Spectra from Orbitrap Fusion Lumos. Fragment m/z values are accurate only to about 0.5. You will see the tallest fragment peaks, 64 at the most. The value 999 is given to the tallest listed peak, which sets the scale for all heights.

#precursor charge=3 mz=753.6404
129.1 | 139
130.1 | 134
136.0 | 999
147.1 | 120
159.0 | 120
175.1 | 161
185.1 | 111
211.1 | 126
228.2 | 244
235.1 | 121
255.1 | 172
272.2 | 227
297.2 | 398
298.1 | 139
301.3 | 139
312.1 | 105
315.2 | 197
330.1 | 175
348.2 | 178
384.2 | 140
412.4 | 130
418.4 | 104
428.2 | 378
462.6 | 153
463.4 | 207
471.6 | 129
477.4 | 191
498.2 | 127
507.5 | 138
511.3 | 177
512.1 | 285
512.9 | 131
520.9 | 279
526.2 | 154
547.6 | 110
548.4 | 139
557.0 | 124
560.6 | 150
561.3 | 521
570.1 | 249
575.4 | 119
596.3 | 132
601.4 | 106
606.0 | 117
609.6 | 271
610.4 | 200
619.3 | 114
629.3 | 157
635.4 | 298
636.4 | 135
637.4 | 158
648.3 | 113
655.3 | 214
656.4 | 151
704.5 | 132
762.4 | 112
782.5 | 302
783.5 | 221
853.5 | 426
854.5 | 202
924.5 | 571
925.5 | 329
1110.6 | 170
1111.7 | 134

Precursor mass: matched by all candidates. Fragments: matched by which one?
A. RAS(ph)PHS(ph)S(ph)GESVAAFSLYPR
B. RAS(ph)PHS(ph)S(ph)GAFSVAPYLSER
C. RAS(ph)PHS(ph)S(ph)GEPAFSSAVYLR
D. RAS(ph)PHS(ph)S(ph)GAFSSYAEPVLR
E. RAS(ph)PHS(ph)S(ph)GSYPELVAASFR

Option A: RAS(ph)PHS(ph)S(ph)GESVAAFSLYPR. Matches among the b and y ions: 15 for A, 8 for B, 9 for C, 7 for D and 8 for E.

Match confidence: 0.95
Marked peaks: 136.0 imm Y; 924.5 y8; 853.5 y7; 297.2 b3-H3PO4; 925.5 y8 13C; 782.5 y6; 635.4 y5; 228.2 b2; 272.2 y2; 854.5 y7 13C; 315.2 b5^2; 1110.6 y10; 175.1 y1; 629.3 b5; 526.2 b9-H3PO4^2; 548.4 y4; 129.1 a1; 636.4 y5 13C; 1111.7 y10 13C; 575.4 b9^2